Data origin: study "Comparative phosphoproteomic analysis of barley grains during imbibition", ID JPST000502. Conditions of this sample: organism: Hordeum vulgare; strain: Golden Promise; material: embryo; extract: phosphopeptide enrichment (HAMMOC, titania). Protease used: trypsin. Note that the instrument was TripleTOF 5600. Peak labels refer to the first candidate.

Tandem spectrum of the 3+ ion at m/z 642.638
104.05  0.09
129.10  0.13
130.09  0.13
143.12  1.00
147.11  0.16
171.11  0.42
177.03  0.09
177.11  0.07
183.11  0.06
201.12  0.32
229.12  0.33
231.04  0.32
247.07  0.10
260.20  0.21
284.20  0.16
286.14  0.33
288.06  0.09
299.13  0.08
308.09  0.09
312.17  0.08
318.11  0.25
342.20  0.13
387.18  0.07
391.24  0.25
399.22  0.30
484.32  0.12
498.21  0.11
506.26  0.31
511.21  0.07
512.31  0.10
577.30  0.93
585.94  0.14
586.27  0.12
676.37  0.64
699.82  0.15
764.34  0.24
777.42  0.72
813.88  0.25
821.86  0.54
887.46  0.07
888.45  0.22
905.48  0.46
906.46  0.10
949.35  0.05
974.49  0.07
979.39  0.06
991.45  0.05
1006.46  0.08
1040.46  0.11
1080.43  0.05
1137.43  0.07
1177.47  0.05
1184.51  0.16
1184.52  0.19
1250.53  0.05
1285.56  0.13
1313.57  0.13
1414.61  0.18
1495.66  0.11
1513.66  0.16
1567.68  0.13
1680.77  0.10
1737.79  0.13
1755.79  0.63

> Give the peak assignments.
147.11 y1, 260.20 y2, 391.24 y3, 506.26 y4, 577.30 y5, 676.37 y6, 777.42 y7, 905.48 y8, 1313.57 y9, 1414.61 y10, 764.34 y11²⁺, 821.86 y12²⁺, 1755.79 y13, 171.11 b2, 284.20 b3, 399.22 b4, 512.31 b5, 1250.53 b9, 129.10 y1-H2O, 130.09 y1-NH3, 887.46 y8-H2O, 888.45 y8-NH3, 1737.79 y13-H2O, 143.12 a2, 484.32 a5, 201.12 internal-TV, 229.12 internal-LD, 247.07 internal-DM, 286.14 internal-VAD, 318.11 internal-ADM, 342.20 internal-LLD, 104.05 immonium M

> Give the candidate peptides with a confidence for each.
GLLDLTC[Glutathione]QTVADMIK
Certainty: 90%

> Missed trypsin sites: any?
No site was missed.

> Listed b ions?
b2, b3, b4, b5 and b9.

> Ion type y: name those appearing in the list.
y1, y2, y3, y4, y5, y6, y7, y8, y9, y10, y11, y12 and y13.